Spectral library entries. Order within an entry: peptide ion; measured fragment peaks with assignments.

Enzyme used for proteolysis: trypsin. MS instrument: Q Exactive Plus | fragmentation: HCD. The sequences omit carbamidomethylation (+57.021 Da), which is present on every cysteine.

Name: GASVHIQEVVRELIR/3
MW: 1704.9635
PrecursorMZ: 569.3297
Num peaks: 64
120.080 41
129.065 10 b2
129.102 31
130.086 11
131.117 6
136.075 23
143.117 6
147.112 15
157.132 5
159.090 4
159.112 13 int SV-28
171.075 7
171.112 4
173.127 6
175.118 25 y1
183.148 4
185.164 4
187.107 5 int SV
187.143 11
197.127 4
198.086 9 b3-18
199.179 4
201.122 10 int EV-28
215.137 9
216.096 20 b3
223.154 9 int HI-28
225.121 4
229.116 4 int EV
233.163 4
237.134 5 int VH
242.148 9 int IQ
251.149 9 int HI
269.159 7
272.170 5
297.153 6 b4-18
324.163 4 int SVH
424.228 7 a5
442.785 8 y7(2+)
452.221 8 b5
464.606 46
497.628 9 y12(3+)
507.308 4 y8(2+)
526.639 12 y13(3+)
548.317 6
550.319 6 y14(3+)
562.826 4 y9-17(2+)
563.324 6 precursor-18(3+)
571.335 32 y9(2+)
627.876 66 y10(2+)
653.349 9 b12(2+)
667.346 4
687.895 8 y11-17(2+)
690.359 6
695.384 10
696.404 100 y11(2+)
745.406 4
745.939 14 y12(2+)
768.468 4 y6-17
778.421 4
789.455 24 y13(2+)
825.451 4
844.458 5
896.479 9
1124.638 4 y9-17
Certainty: 99%

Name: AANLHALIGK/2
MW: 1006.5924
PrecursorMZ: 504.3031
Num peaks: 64
70.065 63
70.915 4
72.081 37
74.060 9
84.044 8
84.081 62 Imm-K-17
86.096 100 Imm-L/I
87.055 23 Imm-N
101.071 4
101.107 5 Imm-K
102.055 11
110.071 21 Imm-H
115.086 26 a2
120.080 26
129.102 85 y1-18
130.086 28 y1-17
136.075 27
141.101 8
143.081 23 b2
143.117 14 int IG-28
147.112 38 y1
157.133 7 int AL-28
159.090 4
167.054 10
169.096 6
169.132 12
171.112 6 int IG
173.127 6
175.118 6
185.127 5 int AL
186.086 6 int AN
186.122 14 y2-18
187.071 4
187.106 7 y2-17
197.127 5
199.179 5
200.138 9
201.122 7
204.133 47 y2
209.103 6 int HA
257.123 24 b3
294.179 5
299.060 12
301.057 5
317.216 11 y3
319.701 8 y6(2+)
322.185 10 int LHA
416.034 4
430.300 7 y4
433.265 8 y8(2+)
435.270 10 int LHAL
436.224 5
468.783 6 y9(2+)
479.270 6 a5
501.336 14 y5
507.264 8 b5
549.311 6
578.301 15 b6
638.395 20 y6
691.384 15 b7
731.386 5
751.482 4 y7
843.957 7
865.519 5 y8
Certainty: 99%